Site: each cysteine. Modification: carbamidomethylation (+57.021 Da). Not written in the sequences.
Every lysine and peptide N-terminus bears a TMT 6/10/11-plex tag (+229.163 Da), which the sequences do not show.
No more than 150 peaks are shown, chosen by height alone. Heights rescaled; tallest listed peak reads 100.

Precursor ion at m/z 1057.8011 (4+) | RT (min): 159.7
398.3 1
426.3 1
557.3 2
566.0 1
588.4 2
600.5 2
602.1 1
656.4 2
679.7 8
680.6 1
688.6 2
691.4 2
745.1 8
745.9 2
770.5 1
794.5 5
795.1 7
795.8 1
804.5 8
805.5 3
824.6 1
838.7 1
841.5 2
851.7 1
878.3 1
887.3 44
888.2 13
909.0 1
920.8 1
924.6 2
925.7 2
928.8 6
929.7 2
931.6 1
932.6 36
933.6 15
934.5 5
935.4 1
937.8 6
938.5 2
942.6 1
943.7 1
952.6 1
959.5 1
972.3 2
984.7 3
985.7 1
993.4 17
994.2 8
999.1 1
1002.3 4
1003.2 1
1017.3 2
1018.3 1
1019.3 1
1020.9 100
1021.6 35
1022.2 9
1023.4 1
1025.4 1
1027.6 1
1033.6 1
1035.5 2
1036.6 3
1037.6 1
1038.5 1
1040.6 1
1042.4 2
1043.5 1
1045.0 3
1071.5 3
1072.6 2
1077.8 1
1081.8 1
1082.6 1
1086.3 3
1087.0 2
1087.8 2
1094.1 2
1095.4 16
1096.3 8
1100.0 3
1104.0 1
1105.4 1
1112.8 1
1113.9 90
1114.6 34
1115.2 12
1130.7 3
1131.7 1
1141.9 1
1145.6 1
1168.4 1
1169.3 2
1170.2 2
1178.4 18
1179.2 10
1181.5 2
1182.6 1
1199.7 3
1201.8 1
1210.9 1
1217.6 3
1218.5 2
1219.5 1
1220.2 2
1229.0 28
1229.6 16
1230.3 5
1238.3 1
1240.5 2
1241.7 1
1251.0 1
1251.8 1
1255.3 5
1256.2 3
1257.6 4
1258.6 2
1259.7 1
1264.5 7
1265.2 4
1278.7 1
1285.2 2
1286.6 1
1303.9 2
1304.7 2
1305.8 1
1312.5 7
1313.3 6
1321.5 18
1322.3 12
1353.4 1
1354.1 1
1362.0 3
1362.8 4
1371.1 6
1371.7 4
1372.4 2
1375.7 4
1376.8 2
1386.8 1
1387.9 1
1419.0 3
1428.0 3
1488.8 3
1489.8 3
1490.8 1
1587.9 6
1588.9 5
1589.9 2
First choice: STCLLQPTSSALVNATEWPPFVVTLDEVELIHFER, near certain
Mods: only the fixed ones | Formula: C189[13C]4H300N45[15N]O58S | Precursor error: -0.3 ppm | Backbone bonds with an ion: 12 of 34 | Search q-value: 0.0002 | Source protein: FACT complex subunit SPT16 (SUPT16H, Q9Y5B9) | Position in protein: 813-847 | Protein's organism: Homo sapiens
Assigned peaks: b(12)(2+) = 745.1, b(5) = 804.5, b(5) 13C = 805.5, b(15)(2+) = 887.3, b(6) = 932.6, b(6) 13C = 933.6, b(17)-H2O(2+) = 993.4, y(17)(2+) = 1020.9, b(18)(2+) = 1095.4, y(18)(2+) = 1113.9, b(8) = 1130.7, b(8) 13C = 1131.7, y(19)(2+) = 1178.4, b(9)-H2O = 1199.7, b(9) = 1217.6, b(9) 13C = 1218.5, y(20)(2+) = 1229.0, b(10) = 1304.7, b(10) 13C = 1305.8, y(22)(2+) = 1321.5, b(11) = 1375.7, b(11) 13C = 1376.8, b(12) = 1488.8, b(12) 13C = 1489.8, b(13) = 1587.9, b(13) 13C = 1588.9

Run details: The sample was sourced from Homo sapiens. The digestion used trypsin. Instrument = Orbitrap Fusion Lumos; fragmentation = CID. MS2 resolution: low (0.5 m/z tolerance).